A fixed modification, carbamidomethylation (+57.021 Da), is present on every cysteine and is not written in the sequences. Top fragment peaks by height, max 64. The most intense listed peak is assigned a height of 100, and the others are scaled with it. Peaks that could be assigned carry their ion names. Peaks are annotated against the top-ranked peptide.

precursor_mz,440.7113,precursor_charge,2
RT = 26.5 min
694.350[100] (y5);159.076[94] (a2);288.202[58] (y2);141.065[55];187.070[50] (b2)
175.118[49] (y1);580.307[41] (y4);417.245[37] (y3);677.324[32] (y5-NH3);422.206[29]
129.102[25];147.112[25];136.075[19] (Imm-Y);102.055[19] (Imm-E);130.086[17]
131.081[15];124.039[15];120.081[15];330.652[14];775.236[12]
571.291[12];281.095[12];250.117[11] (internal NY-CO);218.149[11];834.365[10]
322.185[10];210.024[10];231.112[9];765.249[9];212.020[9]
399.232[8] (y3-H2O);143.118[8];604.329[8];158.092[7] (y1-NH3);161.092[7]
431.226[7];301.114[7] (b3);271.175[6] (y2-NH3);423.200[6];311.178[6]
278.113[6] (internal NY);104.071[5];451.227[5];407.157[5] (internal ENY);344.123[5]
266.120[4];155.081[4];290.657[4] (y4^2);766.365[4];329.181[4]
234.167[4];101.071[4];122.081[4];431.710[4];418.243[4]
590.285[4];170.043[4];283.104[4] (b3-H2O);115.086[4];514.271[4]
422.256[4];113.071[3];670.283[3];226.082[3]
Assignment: GENYEIR (99%)
Mods: none | Chemical formula: C37H57N11O14 | Precursor mass error: -0.7 ppm | Bond coverage: 5 of 6 | Stretches of unproven order: G1-E2

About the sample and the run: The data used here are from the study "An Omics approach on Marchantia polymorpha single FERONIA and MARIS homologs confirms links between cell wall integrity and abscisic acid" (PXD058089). Organism: Marchantia polymorpha. Sample details: run type: fraction series; material: thallus with rhizoids; pooled conditions: Tak-1, Tak-2, Mpfer-1, Mpmri-1; extract: strong cation exchange fractionation; fraction: SCX fraction 6. The protease here was trypsin. Instrument and fragmentation method: Q Exactive Plus, HCD.